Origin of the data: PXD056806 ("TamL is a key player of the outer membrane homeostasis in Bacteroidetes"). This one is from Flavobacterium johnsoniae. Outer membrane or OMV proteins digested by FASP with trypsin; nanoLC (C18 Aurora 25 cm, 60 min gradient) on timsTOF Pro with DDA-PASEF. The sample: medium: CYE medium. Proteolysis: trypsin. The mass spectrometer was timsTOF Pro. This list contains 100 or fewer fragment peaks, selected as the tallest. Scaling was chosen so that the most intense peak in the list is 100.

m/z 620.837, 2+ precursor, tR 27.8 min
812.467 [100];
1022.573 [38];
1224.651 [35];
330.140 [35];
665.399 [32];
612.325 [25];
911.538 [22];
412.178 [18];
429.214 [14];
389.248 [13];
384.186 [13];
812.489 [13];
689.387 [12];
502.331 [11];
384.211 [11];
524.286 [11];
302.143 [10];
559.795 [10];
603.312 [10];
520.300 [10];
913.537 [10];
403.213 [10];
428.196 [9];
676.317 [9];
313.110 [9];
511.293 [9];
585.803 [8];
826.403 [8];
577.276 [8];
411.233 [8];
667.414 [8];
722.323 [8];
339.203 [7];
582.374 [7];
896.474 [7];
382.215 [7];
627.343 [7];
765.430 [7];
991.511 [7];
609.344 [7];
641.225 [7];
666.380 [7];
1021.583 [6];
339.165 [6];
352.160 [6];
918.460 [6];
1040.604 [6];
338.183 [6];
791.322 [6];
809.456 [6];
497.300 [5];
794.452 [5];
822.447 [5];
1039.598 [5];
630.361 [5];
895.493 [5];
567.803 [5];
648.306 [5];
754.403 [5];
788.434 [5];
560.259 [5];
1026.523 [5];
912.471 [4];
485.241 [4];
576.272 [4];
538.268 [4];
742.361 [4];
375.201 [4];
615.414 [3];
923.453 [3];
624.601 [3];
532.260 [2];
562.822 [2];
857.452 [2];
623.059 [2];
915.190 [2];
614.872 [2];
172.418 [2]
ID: SNQVFYLNKK, probability 99%
Elemental formula: C57H89N15O16
Intensity explained: 47%
Cleavages seen: 6 of 9
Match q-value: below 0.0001
Observed mass: 1239.659 Da
Ions assigned:
- 389.248: y3 +NKK
- 502.331: y4 +L
- 665.399: y5 +Y
- 812.467: y6 +F
- 911.538: y7 +V
- 1039.598: y8 +Q
- 520.300: y8^2+
- 330.140: b3 +SNQ
- 429.214: b4 +V
- 576.272: b5 +F
- 1022.573: y8-NH3
- 313.110: b3-NH3
- 412.178: b4-NH3
- 722.323: b6-NH3
- 302.143: a3
- 612.325: prec-NH3^2+
- 375.201: internal QVF
- 538.268: internal QVFY
- 1040.604: y8 iso1